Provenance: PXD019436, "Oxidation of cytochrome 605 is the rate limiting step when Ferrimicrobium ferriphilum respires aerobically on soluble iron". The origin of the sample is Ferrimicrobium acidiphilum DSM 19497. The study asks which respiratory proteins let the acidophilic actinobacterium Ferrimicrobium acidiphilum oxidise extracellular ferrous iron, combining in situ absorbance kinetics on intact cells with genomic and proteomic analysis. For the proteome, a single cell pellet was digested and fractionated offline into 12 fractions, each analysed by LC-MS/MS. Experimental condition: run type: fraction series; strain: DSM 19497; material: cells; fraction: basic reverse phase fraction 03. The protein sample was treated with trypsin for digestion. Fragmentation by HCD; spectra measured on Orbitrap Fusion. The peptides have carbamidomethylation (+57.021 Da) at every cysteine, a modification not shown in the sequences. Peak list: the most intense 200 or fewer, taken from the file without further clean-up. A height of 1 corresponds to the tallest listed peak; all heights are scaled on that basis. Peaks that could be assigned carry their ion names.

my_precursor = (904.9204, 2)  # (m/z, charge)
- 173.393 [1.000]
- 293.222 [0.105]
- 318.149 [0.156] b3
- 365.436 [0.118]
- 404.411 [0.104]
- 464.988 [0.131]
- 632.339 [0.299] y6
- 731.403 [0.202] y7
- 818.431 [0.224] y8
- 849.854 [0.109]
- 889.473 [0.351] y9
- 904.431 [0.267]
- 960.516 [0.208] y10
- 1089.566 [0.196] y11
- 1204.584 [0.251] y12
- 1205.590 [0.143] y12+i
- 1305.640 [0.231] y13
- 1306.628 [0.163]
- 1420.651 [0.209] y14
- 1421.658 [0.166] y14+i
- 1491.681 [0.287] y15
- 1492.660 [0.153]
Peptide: AVM[Oxidation]ADTDEAASVGIDATR - 99%
Modifications: oxidation on M3
Chemical formula: C72H121N21O31S
Matched intensity: 58%
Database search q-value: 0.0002
Taxon: Ferrimicrobium acidiphilum
Precursor neutral mass: 1807.826 Da